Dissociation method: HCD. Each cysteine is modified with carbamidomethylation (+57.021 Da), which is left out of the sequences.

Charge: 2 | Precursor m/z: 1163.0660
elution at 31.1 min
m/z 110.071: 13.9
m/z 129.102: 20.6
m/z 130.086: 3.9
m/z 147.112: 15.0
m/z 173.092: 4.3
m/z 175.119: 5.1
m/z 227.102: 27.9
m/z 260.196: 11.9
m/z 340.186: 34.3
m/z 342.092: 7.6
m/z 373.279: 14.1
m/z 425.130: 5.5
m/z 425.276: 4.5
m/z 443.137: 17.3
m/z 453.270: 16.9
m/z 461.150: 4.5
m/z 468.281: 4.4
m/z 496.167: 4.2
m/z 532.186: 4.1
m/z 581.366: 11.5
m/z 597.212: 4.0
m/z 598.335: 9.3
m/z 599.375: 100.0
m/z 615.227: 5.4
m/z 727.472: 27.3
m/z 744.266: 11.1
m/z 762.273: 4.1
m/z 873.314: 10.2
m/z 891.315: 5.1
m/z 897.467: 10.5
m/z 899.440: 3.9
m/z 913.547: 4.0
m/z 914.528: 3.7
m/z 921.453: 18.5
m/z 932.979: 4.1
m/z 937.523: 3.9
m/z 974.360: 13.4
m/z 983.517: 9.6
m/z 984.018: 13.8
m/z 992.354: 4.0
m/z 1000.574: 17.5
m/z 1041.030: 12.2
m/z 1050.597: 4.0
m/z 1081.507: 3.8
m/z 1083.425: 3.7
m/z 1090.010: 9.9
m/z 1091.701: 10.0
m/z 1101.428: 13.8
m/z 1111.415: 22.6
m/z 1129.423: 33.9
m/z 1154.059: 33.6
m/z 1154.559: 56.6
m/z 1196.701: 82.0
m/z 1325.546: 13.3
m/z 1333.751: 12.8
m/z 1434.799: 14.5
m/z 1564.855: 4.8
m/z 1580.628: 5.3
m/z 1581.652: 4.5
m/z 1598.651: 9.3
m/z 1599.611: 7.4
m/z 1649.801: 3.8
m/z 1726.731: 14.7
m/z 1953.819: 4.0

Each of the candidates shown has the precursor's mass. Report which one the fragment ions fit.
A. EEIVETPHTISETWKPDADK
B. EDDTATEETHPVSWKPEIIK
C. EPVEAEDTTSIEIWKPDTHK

B: EDDTATEETHPVSWKPEIIK.

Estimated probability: 99%
Peak labels:
110.071,Imm-H
129.102,y1-H2O+
130.086,y1-NH3+
147.112,y1+
173.092,int TA
227.102,int PE
260.196,y2+
340.186,int PEI
342.092,b3-H2O+
373.279,y3+
443.137,b4-H2O+
453.270,int PEII
461.150,b4+
468.281,int KPEI
532.186,b5+
581.366,y5-H2O+
598.335,int PVSWK
599.375,y5+
615.227,b6-H2O+
727.472,y6+
744.266,b7-H2O+
762.273,b7+
873.314,b8-H2O+
891.315,b8+
897.467,y15++
913.547,y7+
932.979,y16++
974.360,b9-H2O+
983.517,y17++
984.018,y17++ isotope
992.354,b9+
1000.574,y8+
1041.030,y18++
1081.507,b19-NH3++
1090.010,b19++
1101.428,a10+
1111.415,b10-H2O+
1129.423,b10+
1154.059,precursor-H2O++
1154.559,precursor-NH3++
1196.701,y10+
1325.546,b12+
1333.751,y11+
1434.799,y12+
1580.628,b14-H2O+
1598.651,b14+
1726.731,b15+